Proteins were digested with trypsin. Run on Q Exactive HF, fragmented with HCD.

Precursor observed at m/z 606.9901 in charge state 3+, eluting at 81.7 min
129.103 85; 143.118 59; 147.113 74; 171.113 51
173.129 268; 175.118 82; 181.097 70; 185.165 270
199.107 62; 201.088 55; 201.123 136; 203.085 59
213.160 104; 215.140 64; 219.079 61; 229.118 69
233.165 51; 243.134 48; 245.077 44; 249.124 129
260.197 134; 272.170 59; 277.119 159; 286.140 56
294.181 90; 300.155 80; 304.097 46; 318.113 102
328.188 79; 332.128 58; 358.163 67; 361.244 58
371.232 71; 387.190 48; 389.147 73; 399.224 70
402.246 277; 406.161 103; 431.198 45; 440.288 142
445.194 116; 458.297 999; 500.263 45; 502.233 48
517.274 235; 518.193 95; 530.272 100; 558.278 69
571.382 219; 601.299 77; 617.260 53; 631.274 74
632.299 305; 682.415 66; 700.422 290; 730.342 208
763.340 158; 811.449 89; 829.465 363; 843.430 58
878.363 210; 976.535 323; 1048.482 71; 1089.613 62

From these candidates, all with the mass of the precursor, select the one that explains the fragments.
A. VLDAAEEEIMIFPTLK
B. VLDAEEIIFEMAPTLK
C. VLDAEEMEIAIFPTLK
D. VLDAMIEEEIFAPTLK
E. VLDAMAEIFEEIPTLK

E = VLDAMAEIFEEIPTLK. The number of matched b and y ions is 7 for A, 7 for B, 7 for C, 8 for D and 15 for E.

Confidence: almost certain
Ion assignments: 147.11 -> y1 +K; 260.20 -> y2 +L; 361.24 -> y3 +T; 458.30 -> y4 +P; 571.38 -> y5 +I; 700.42 -> y6 +E; 829.47 -> y7 +E; 976.54 -> y8 +F; 1089.61 -> y9 +I; 213.16 -> b2 +VL; 328.19 -> b3 +D; 399.22 -> b4 +A; 601.30 -> b6 +MA; 730.34 -> b7 +E; 843.43 -> b8 +I; 129.10 -> y1-H2O; 440.29 -> y4-H2O; 682.42 -> y6-H2O; 811.45 -> y7-H2O; 185.17 -> a2; 371.23 -> a4; 171.11 -> int. PT-CO; 181.10 -> int. PT-H2O; 199.11 -> int. PT; 201.09 -> int. AE; 201.12 -> int. LD-CO; 203.09 -> int. AM; 215.14 -> int. TL; 229.12 -> int. LD; 243.13 -> int. EI; 249.12 -> int. FE-CO; 277.12 -> int. FE; 300.16 -> int. LDA; 318.11 -> int. DAM; 332.13 -> int. MAE; 389.15 -> int. DAMA; 406.16 -> int. FEE; 431.20 -> int. LDAM